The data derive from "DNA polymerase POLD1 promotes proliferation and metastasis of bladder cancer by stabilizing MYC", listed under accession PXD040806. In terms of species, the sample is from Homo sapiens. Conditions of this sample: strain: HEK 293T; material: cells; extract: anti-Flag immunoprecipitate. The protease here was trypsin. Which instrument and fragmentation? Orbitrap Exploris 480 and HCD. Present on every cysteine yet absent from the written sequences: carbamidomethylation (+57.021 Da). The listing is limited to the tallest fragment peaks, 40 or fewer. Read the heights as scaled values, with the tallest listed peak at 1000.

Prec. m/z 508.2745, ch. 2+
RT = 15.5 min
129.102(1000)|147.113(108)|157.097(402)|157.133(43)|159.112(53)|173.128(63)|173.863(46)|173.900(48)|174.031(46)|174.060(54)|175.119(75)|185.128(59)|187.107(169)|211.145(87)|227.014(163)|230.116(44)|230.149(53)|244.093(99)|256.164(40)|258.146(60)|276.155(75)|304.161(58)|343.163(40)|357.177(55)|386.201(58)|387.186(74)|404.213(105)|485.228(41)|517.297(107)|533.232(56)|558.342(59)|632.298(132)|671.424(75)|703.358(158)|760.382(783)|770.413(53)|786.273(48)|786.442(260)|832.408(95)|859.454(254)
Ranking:
1. GVVGGEIQEK (99%)
Modified residues: none
Formula: C43H74N12O16
Calculated monoisotopic mass: 1014.5346 Da
Precursor mass error: -0.1 ppm
Bonds covered: 7 of 9
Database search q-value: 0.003
From protein: Epiplakin (EPPK1, P58107)
Taxon: Homo sapiens
Measured neutral mass: 1014.534 Da
Residues whose order the peaks leave open: G1-V2, G5-E6
Ions assigned: a2 (129.102), y1 (147.113), b2 (157.097), int(GGE) (244.093), b3 (256.164), y2-18 (258.146), y2 (276.155), int(VGGE) (343.163), int(GGEI) (357.177), y3-18 (386.201), y3-17 (387.186), y3 (404.213), y4 (517.297), y6 (703.358), y7 (760.382), y8 (859.454)